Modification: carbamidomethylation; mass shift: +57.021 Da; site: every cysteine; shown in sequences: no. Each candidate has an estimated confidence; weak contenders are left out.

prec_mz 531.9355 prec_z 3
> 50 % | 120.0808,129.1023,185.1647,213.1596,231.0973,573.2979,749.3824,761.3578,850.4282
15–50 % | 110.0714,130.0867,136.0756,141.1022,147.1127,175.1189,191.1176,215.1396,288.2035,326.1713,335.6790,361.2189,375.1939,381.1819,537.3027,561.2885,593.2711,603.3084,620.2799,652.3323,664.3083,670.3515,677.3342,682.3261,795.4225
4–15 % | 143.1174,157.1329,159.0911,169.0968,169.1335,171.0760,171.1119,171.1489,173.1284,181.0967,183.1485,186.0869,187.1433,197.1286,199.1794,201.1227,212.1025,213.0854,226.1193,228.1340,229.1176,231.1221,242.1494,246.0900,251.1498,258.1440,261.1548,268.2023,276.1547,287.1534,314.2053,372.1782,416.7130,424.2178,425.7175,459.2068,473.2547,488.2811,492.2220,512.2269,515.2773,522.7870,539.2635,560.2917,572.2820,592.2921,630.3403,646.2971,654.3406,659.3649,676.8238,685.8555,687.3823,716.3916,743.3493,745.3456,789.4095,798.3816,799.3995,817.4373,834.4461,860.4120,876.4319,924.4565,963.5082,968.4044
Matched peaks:
175.1189 y1
361.2189 y3
573.2979 y5
287.1534 y5 2+
670.3515 y6
335.6790 y6 2+
799.3995 y7
512.2269 b4
682.3261 b6
795.4225 b7
924.4565 b8
652.3323 y6-H2O
654.3406 a6
110.0714 immonium H
Suggested sequence: CTLHLGLEPPDSVR
Reliability: fairly high, 90%
Mods: only the fixed ones
Share of listed intensity explained: 18%
Cleavages seen: 7 of 13
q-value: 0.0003
Organism: Mus musculus
Order taken from the database: C1-H4, L5-G6, P10-D11, S12-V13

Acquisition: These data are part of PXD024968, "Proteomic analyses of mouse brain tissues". The sample was obtained from Mus musculus. The digestion used trypsin. These are HCD spectra acquired on Q Exactive HF.